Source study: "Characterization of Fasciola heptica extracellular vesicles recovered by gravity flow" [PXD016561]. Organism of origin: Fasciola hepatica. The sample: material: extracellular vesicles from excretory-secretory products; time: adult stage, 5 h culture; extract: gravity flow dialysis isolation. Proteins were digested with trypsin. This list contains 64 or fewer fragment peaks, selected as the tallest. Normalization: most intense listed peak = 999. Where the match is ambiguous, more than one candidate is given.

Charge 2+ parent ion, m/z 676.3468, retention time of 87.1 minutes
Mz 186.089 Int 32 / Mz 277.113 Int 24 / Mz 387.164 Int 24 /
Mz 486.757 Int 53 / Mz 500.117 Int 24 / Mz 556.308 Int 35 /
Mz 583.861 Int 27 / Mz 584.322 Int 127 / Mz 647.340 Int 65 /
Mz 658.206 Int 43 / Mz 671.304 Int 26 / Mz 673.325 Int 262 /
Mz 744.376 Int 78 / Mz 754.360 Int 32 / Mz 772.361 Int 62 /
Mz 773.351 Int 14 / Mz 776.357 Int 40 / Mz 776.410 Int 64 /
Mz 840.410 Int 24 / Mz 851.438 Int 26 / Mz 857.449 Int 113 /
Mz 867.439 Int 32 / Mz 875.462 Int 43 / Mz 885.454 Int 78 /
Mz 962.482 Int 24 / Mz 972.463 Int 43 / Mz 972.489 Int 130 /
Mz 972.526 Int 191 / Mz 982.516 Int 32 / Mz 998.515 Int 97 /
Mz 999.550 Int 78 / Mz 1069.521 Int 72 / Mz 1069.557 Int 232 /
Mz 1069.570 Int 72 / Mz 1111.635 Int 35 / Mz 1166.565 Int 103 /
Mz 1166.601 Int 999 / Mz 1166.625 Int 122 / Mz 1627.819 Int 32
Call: GQPPPVEMPMLR
Confidence: 90%
Formula: C59H98N16O16S2 | Monoisotopic mass: 1350.6788 Da | Error: +0.2 ppm
Explained peaks:
Mz 186.089 Int 32 b_2 / Mz 277.113 Int 24 n/a / Mz 387.164 Int 24 n/a /
Mz 486.757 Int 53 y_8 2+ / Mz 500.117 Int 24 n/a / Mz 556.308 Int 35 n/a /
Mz 583.861 Int 27 n/a / Mz 584.322 Int 127 n/a / Mz 647.340 Int 65 y_5 /
Mz 658.206 Int 43 n/a / Mz 671.304 Int 26 n/a / Mz 673.325 Int 262 n/a /
Mz 744.376 Int 78 n/a / Mz 754.360 Int 32 n/a / Mz 772.361 Int 62 n/a /
Mz 773.351 Int 14 n/a / Mz 776.357 Int 40 n/a / Mz 776.410 Int 64 n/a /
Mz 840.410 Int 24 n/a / Mz 851.438 Int 26 n/a / Mz 857.449 Int 113 y_7-H2O /
Mz 867.439 Int 32 n/a / Mz 875.462 Int 43 y_7 / Mz 885.454 Int 78 n/a /
Mz 962.482 Int 24 n/a / Mz 972.463 Int 43 n/a / Mz 972.489 Int 130 y_8 /
Mz 972.526 Int 191 n/a / Mz 982.516 Int 32 n/a / Mz 998.515 Int 97 n/a /
Mz 999.550 Int 78 n/a / Mz 1069.521 Int 72 n/a / Mz 1069.557 Int 232 y_9 /
Mz 1069.570 Int 72 n/a / Mz 1111.635 Int 35 n/a / Mz 1166.565 Int 103 n/a /
Mz 1166.601 Int 999 y_10 / Mz 1166.625 Int 122 n/a / Mz 1627.819 Int 32 n/a